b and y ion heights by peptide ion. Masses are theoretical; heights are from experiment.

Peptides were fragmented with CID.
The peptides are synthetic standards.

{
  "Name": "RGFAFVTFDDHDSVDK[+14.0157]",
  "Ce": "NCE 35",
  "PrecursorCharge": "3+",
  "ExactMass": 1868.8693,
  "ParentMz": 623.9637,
  "mz": [276.155, 290.156, 339.690, 357.674, 361.198, 375.224, 390.214, 415.188, 432.235, 462.256, 463.748, 472.701, 521.261, 546.236, 577.283, 579.304, 596.759, 646.294, 647.304, 678.372, 704.818, 714.342, 719.828, 748.334, 755.346, 779.420, 797.868, 829.369, 855.381, 857.391, 926.488, 944.396, 1041.515, 1091.464, 1156.542, 1192.512, 1291.580],
  "intensity": [5, 1, 2, 31, 2, 5, 9, 34, 13, 37, 11, 12, 2, 39, 41, 58, 33, 7, 11, 56, 33, 23, 2, 15, 5, 39, 6, 24, 100, 5, 14, 39, 27, 21, 23, 14, 1],
  "assignment": ["y2", "b5²⁺", "b6²⁺", "y6²⁺", "b3", "y3", "b7²⁺", "y7²⁺", "b4", "y4", "b8²⁺", "y8²⁺", "b9²⁺", "y9²⁺", "y5", "b5", "y10²⁺", "y11²⁺", "b11²⁺", "b6", "b12²⁺", "y6", "y12²⁺", "b13²⁺", "y13²⁺", "b7", "b14²⁺", "y7", "b15²⁺", "y15²⁺", "b8", "y8", "b9", "y9", "b10", "y10", "y11"]
}

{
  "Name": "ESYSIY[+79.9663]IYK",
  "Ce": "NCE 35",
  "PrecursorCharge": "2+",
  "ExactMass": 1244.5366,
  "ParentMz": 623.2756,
  "mz": [217.082, 310.176, 333.649, 380.145, 423.260, 433.707, 467.177, 515.238, 558.754, 580.261, 666.290, 779.374, 866.406, 936.375, 1029.469, 1099.438],
  "intensity": [1, 13, 2, 1, 12, 7, 1, 30, 2, 2, 100, 28, 65, 1, 8, 2],
  "assignment": ["b2", "y2", "y4²⁺", "b3", "y3", "y6²⁺", "b4", "y7²⁺", "y8²⁺", "b5", "y4", "y5", "y6", "b7", "y7", "b8"]
}

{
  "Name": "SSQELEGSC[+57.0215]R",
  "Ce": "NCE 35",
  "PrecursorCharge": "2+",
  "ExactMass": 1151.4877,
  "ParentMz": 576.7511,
  "mz": [175.071, 303.130, 304.626, 335.150, 361.169, 422.182, 432.173, 479.203, 489.719, 533.235, 545.257, 608.246, 674.299, 721.330, 731.321, 818.353, 850.372, 978.431],
  "intensity": [14, 7, 3, 14, 4, 26, 21, 100, 56, 27, 77, 90, 50, 34, 17, 9, 30, 27],
  "assignment": ["b2", "b3", "y5²⁺", "y2", "y6²⁺", "y3", "b4", "y4", "y8²⁺", "y9²⁺", "b5", "y5", "b6", "y6", "b7", "b8", "y7", "y8"]
}

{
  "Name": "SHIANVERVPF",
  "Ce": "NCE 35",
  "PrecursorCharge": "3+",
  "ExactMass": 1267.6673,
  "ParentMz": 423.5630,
  "mz": [166.086, 225.098, 259.658, 262.135, 263.139, 311.669, 324.179, 338.182, 362.207, 373.713, 376.190, 409.219, 454.241, 503.775, 518.309, 523.262, 552.301, 622.331, 647.351, 746.420],
  "intensity": [12, 2, 2, 3, 45, 23, 6, 3, 10, 26, 17, 8, 25, 100, 30, 25, 29, 11, 41, 2],
  "assignment": ["y1", "b2", "y4²⁺", "b5²⁺", "y2", "b6²⁺", "y5²⁺", "b3", "y3", "y6²⁺", "b7²⁺", "b4", "b8²⁺", "b9²⁺", "y4", "b5", "b10²⁺", "b6", "y5", "y6"]
}

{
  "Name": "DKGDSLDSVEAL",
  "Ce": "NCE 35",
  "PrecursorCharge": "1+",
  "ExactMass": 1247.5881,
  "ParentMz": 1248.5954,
  "mz": [416.178, 431.250, 503.210, 616.294, 731.321, 746.393, 818.353, 833.425, 917.421, 1005.474, 1046.464, 1117.501, 1133.568],
  "intensity": [5, 2, 3, 25, 62, 2, 14, 4, 69, 5, 73, 100, 36],
  "assignment": ["b4", "y4", "b5", "b6", "b7", "y7", "b8", "y8", "b9", "y10", "b10", "b11", "y11"]
}

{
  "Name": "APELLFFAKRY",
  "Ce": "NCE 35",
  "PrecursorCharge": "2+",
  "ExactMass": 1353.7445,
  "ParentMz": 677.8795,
  "mz": [298.140, 338.182, 342.695, 411.224, 416.229, 466.277, 472.771, 524.308, 529.313, 537.314, 587.343, 593.835, 642.361, 671.376, 684.383, 818.445, 831.451, 889.482, 944.535, 1017.577, 1057.619, 1186.662],
  "intensity": [11, 13, 2, 15, 4, 14, 3, 16, 20, 23, 47, 18, 71, 2, 33, 8, 100, 9, 48, 5, 20, 12],
  "assignment": ["b3", "y2", "y5²⁺", "b4", "y6²⁺", "y3", "y7²⁺", "b5", "y8²⁺", "y4", "b10²⁺", "y9²⁺", "y10²⁺", "b6", "y5", "b7", "y6", "b8", "y7", "b9", "y8", "y9"]
}

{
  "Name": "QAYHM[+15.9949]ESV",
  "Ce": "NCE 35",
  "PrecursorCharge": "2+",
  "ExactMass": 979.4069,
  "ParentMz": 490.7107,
  "mz": [200.103, 205.118, 334.161, 363.166, 388.655, 391.163, 426.681, 432.171, 500.225, 618.255, 647.261, 776.303, 781.319, 852.356, 863.335],
  "intensity": [7, 39, 3, 5, 8, 14, 3, 100, 3, 12, 5, 20, 19, 3, 10],
  "assignment": ["b2", "y2", "y3", "b3", "b6²⁺", "y6²⁺", "y7²⁺", "b7²⁺", "b4", "y5", "b5", "b6", "y6", "y7", "b7"]
}

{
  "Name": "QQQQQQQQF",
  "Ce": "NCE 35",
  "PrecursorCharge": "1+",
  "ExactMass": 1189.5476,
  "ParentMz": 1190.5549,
  "mz": [385.183, 422.203, 513.242, 550.262, 641.300, 678.321, 769.359, 806.379, 897.417, 934.438, 1025.476, 1062.496],
  "intensity": [27, 5, 37, 31, 47, 32, 46, 41, 47, 37, 100, 7],
  "assignment": ["b3", "y3", "b4", "y4", "b5", "y5", "b6", "y6", "b7", "y7", "b8", "y8"]
}

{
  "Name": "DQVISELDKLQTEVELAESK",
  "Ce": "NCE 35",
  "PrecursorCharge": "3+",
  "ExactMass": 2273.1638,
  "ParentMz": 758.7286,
  "mz": [234.145, 244.093, 343.161, 363.187, 434.225, 456.245, 503.259, 514.767, 543.277, 547.309, 567.288, 571.309, 623.830, 635.338, 672.320, 676.351, 685.862, 687.877, 745.391, 750.383, 775.420, 785.404, 799.917, 801.933, 864.439, 866.454, 900.431, 904.462, 909.970, 920.981, 956.499, 966.512, 1005.510, 1016.046, 1021.020, 1028.526, 1064.536, 1133.568, 1141.610, 1269.668, 1370.716],
  "intensity": [4, 17, 23, 12, 12, 15, 6, 2, 4, 13, 6, 9, 3, 12, 8, 33, 10, 5, 11, 5, 30, 7, 20, 15, 19, 9, 21, 17, 100, 23, 49, 82, 33, 64, 20, 9, 8, 7, 8, 6, 2],
  "assignment": ["y2", "b2", "b3", "y3", "y4", "b4", "y9²⁺", "b9²⁺", "b5", "y5", "y10²⁺", "b10²⁺", "y11²⁺", "b11²⁺", "b6", "y6", "b12²⁺", "y12²⁺", "y13²⁺", "b13²⁺", "y7", "b7", "b14²⁺", "y14²⁺", "b15²⁺", "y15²⁺", "b8", "y8", "y16²⁺", "b16²⁺", "b17²⁺", "y17²⁺", "y9", "y18²⁺", "b18²⁺", "b9", "b19²⁺", "y10", "b10", "b11", "b12"]
}

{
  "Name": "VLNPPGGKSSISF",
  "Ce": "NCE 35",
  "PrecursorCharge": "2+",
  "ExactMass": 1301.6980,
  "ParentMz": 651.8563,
  "mz": [213.160, 253.118, 327.203, 424.255, 440.232, 488.759, 521.308, 525.801, 545.780, 569.317, 578.330, 602.322, 635.351, 668.361, 725.383, 782.404, 879.457, 937.510, 976.510, 1050.594, 1090.553, 1137.626],
  "intensity": [6, 9, 24, 3, 9, 54, 2, 2, 82, 11, 2, 4, 2, 1, 2, 2, 17, 2, 100, 21, 13, 2],
  "assignment": ["b2", "y2", "b3", "b4", "y9²⁺", "y10²⁺", "b5", "b11²⁺", "y11²⁺", "b12²⁺", "b6", "y12²⁺", "b7", "y6", "y7", "y8", "y9", "b10", "y10", "b11", "y11", "b12"]
}